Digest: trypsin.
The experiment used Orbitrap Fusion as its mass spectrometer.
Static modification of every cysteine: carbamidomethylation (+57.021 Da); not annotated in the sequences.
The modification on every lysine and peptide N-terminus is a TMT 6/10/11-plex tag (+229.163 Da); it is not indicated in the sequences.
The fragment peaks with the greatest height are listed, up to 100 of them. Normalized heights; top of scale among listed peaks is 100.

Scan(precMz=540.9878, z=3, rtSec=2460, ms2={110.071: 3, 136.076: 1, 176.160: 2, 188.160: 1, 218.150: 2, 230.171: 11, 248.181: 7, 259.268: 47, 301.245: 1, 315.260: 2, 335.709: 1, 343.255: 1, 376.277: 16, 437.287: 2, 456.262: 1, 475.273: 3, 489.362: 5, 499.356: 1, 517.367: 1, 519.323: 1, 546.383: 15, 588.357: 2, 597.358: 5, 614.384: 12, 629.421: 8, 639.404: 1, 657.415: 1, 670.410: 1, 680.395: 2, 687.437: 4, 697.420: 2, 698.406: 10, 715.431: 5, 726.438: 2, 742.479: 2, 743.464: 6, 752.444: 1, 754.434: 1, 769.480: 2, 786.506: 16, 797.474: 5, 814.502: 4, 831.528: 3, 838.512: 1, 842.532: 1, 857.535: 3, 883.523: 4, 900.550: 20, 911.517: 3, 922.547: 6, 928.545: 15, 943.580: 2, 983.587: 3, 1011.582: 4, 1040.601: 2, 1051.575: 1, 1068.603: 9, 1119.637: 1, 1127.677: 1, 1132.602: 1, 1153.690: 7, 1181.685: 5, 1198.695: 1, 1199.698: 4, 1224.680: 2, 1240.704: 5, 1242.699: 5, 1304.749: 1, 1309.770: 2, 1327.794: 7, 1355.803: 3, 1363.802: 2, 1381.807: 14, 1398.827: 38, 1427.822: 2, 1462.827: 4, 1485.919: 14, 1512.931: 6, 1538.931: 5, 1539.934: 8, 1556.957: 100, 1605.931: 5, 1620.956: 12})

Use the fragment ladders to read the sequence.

The precursor appears at m/z 540.9878 with charge 3+; its neutral mass is 1619.942 Da.

y-ion ladder, read starting at the C-terminus, from H2O plus a proton (19.018):
y1 376.277: +357.259 = K(+229.16)
y2 489.362: +113.085 = L/I
y3 546.383: +57.021 = G
How far from the last y ion to MH+? 1074.57 = a gap, not read here

b-ion ladder, read starting at the N-terminus, from a single proton (1.007):
b1 343.255: +342.248 = L/I with the terminal +229.16
b2 499.356: +156.101 = R
b3 614.384: +115.028 = D
b4 715.431: +101.047 = T
b5 814.502: +99.071 = V
b6 928.545: +114.043 = N
b8 1132.602: +204.057 = maybe G + M(+15.99); order not shown
Difference between MH+ less water and the last b ion: 470.34 = maybe K(+229.16) + L/I; order not shown

Given the precursor mass, the b ion at 928.545 and the y ion at 546.383 break bonds that are 147.03 apart: M(+15.99)

This spectrum was matched to LRDTVNM[Oxidation]GLK, which has a computed mass of 1619.943 Da. Telling L from I takes more than these masses.

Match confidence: near certain
Labelled peaks: y1 at 376.277 | y2 at 489.362 | y3 at 546.383 | b1 at 343.255 | b2 at 499.356 | b3 at 614.384 | b4 at 715.431 | b5 at 814.502 | b6 at 928.545 | b8 at 1132.602 | y4-CH4SO at 629.421 | y5-CH4SO at 743.464 | y6-CH4SO at 842.532 | y7-CH4SO at 943.580 | b3-NH3 at 597.358 | b4-H2O at 697.420 | b4-NH3 at 698.406 | b5-NH3 at 797.474 | b6-NH3 at 911.517 | b6-NH3++ at 456.262 | b7-CH4SO at 1011.582 | b8-CH4SO at 1068.603 | b9-CH4SO at 1181.685 | a1 at 315.260 | a4 at 687.437 | a5 at 786.506 | a6 at 900.550 | precursor at 1620.956 | cleaved tag at 230.171